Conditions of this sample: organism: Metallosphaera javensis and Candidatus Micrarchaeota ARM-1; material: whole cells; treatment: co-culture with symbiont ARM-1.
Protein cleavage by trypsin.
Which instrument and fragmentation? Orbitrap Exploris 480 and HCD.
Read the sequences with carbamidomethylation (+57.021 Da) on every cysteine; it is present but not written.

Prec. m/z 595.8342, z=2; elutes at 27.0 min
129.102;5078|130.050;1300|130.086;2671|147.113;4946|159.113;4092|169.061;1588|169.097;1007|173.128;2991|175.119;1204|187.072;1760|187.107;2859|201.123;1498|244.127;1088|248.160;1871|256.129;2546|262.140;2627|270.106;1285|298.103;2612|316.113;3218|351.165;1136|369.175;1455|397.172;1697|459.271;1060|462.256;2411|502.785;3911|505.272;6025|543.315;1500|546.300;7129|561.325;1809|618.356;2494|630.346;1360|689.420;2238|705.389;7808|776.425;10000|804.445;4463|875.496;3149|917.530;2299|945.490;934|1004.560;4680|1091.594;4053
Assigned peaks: 147.113 -> y1 +K; 262.140 -> y2 +D; 462.256 -> y4 +SL; 561.325 -> y5 +V; 689.420 -> y6 +K; 804.445 -> y7 +D; 917.530 -> y8 +L; 459.271 -> y8 2+; 1004.560 -> y9 +S; 502.785 -> y9 2+; 1091.594 -> y10 +S; 546.300 -> y10 2+; 187.107 -> b2 +VS; 630.346 -> b6; 129.102 -> y1-H2O; 130.086 -> y1-NH3; 244.127 -> y2-H2O; 543.315 -> y5-H2O; 169.097 -> b2-H2O; 256.129 -> b3-H2O; 159.113 -> a2; 173.128 -> SL-CO internal; 201.123 -> SL internal
Best match: VSSLDKVSLDK
Probability correct: 99%
Alternative assignments: n/a
PTMs: none
Explained intensity: 58%
Bonds covered: 9 of 10
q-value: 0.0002
Residues the ladder does not order: S8-L9